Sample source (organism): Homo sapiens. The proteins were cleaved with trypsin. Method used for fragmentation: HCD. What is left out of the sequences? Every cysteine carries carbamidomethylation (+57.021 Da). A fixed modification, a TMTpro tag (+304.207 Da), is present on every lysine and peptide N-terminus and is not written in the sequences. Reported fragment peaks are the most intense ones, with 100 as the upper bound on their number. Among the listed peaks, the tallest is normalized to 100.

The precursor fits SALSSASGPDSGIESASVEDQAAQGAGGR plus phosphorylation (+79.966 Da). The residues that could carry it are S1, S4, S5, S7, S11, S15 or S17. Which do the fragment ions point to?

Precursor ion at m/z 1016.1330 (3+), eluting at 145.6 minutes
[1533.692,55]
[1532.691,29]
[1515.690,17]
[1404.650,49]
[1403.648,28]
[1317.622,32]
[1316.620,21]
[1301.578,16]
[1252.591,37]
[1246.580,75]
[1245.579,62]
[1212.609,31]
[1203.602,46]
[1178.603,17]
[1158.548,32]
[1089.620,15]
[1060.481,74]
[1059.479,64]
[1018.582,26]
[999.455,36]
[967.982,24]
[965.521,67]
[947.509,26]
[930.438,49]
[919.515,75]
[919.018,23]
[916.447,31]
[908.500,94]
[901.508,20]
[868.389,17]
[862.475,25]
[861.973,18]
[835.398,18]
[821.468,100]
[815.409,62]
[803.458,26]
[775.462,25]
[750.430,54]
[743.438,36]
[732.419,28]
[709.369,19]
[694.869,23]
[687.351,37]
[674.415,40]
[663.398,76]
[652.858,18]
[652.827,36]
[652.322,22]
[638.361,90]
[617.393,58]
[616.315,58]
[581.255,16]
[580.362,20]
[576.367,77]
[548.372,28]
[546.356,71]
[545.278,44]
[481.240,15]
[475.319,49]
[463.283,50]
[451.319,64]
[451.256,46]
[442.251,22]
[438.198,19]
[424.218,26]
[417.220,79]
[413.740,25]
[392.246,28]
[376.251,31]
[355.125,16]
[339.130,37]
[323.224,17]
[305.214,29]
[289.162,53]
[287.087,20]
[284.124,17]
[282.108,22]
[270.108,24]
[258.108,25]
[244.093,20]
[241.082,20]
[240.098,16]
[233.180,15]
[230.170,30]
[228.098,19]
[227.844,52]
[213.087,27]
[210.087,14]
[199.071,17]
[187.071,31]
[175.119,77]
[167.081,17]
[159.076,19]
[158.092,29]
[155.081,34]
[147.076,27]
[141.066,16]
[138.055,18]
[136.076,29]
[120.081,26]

Modification at S11 explains b7 at 908.500 and b8 at 965.521; modification at S7 does not. ion(s): y15 at 1403.648 and y16 at 1532.691 | fits: S11 | does not fit: S15. Ion(s) b6 at 821.468, b7 at 908.500 and b8 at 965.521: match for S11, no match for S5. The modification sits at S11, so the peptide is SALSSASGPDS(ph)GIESASVEDQAAQGAGGR.

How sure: confident, 99%
Peak assignments: 175.119 y1; 289.162 y3; 417.220 y5; 545.278 y6; 616.315 y7; 687.351 y8; 815.409 y9; 930.438 y10; 1059.479 y11; 1158.548 y12; 1245.579 y13; 1316.620 y14; 1403.648 y15; 1532.691 y16; 392.246 b1; 463.283 b2; 576.367 b3; 663.398 b4; 750.430 b5; 821.468 b6; 908.500 b7; 965.521 b8; 158.092 y1-NH3; 732.419 b5-H2O; 803.458 b6-H2O; 947.509 b8-H2O; 548.372 a3; 270.108 GPD internal; 305.214 intact tag; 1060.481 y11 isotope; 1246.580 y13 isotope; 1317.622 y14 isotope